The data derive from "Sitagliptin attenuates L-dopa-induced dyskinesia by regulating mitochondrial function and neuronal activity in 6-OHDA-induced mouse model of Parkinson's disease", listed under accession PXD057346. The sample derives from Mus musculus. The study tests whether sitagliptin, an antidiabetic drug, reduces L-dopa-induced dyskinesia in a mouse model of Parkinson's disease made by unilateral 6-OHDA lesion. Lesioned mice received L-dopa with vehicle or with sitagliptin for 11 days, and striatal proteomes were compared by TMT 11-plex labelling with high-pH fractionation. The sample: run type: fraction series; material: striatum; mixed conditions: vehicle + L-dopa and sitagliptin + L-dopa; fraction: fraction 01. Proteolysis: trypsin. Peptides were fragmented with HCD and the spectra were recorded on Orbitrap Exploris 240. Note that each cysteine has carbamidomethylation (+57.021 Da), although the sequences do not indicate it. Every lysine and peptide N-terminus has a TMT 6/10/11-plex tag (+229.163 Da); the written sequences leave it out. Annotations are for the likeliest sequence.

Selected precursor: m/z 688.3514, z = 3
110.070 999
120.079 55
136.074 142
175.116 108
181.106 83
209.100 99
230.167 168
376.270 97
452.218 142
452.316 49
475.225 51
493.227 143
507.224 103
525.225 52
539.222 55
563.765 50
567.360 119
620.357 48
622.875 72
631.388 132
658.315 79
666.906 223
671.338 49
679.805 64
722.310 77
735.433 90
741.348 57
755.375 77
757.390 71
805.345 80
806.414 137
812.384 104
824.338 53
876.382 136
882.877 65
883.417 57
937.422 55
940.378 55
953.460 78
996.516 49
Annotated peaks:
y1 +R: 175.116
y3 +YN: 452.218
y6 +QED: 824.338
y7 +L: 937.422
b8(2+): 620.357
b11(2+) +QED: 806.414
b4-NH3: 755.375
b6-NH3: 996.516
immonium Y: 136.074
cleaved tag: 230.167
Candidates, best first:
1. EQERLQLLQEDYNR (0.90)
Chemical formula: C85[13C]4H144N25[15N]O30 | Calculated monoisotopic mass: 2062.0646 Da | Precursor mass error: -15.6 ppm | Stretches of unproven order: E1-L7, Q9-D11, Y12-N13